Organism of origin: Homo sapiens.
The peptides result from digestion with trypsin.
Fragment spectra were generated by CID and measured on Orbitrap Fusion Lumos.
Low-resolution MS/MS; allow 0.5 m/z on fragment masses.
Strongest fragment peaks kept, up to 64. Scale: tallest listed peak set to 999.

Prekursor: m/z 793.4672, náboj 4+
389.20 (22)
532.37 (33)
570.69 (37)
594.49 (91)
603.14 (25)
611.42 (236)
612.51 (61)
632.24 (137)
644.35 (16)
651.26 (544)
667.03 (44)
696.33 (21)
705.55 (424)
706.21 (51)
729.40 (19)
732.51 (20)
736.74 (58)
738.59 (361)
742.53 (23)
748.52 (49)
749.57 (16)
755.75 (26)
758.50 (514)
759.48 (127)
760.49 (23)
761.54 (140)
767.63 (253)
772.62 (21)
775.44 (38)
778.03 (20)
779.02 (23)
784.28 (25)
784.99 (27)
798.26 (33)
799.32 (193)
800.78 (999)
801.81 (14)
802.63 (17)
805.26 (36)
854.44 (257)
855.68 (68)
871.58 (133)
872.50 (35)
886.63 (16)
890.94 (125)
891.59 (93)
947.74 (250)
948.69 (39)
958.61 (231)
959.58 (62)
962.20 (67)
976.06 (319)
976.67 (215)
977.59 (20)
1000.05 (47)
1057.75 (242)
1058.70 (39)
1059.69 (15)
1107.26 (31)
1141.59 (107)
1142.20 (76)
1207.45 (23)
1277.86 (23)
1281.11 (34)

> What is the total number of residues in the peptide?
Length: 26 residues.

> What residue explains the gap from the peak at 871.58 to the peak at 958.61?
Measured gap 87.03 versus residue mass 87.03: a match to serine (S).

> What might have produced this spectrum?
[TMT6plex]-VVGRPQPQLQYVDALGYVSLFPLLLR
Confidence: 99%

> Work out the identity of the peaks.
611.42 [y5], 758.50 [y6], 871.58 [y7], 958.61 [y8], 1277.86 [y11], 738.59 [b5], 667.03 [b10 2+], 748.52 [b11 2+], 890.94 [b14 2+], 947.74 [b15 2+], 976.06 [b16 2+], 1107.26 [b18 2+], 1141.59 [b19-H2O 2+], 1057.75 [y9 or b17 2+], 612.51 [y5 isotope], 759.48 [y6 isotope], 872.50 [y7 isotope], 959.58 [y8 isotope]